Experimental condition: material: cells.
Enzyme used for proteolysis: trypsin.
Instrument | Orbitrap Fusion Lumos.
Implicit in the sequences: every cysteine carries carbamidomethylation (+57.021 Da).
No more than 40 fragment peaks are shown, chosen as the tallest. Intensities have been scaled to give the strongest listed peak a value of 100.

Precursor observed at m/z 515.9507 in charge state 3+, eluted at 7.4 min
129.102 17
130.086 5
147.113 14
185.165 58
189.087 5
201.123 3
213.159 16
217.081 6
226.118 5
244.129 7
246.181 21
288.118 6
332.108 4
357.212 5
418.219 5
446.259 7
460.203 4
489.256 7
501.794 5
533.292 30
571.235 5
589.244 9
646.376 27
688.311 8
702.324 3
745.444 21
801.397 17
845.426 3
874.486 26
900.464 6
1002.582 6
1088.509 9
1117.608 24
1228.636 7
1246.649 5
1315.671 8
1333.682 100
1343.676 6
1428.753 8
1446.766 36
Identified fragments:
- y1, 147.11
- y2, 246.18
- y4, 446.26
- y5, 533.29
- y6, 646.38
- y7, 745.44
- y8, 874.49
- y9, 1002.58
- y9++, 501.79
- y10, 1117.61
- y11, 1246.65
- y12, 1333.68
- y13, 1446.77
- b2, 213.16
- b7, 801.40
- b8, 900.46
- y1-H2O, 129.10
- y1-NH3, 130.09
- y3-H2O, 357.21
- y11-H2O, 1228.64
- y12-H2O, 1315.67
- y13-H2O, 1428.75
- a2, 185.17
- int. SE-CO, 189.09
- int. LS, 201.12
- int. SE, 217.08
- int. DK, 244.13
- int. SAE, 288.12
- int. SED, 332.11
- int. SEDK, 460.20
Peptide: VLSEDKEVLSAEVK [99%]
Formula: C67H116N16O25 | Share of listed intensity explained: 89% | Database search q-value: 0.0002 | Stretches of unproven order: A11-E12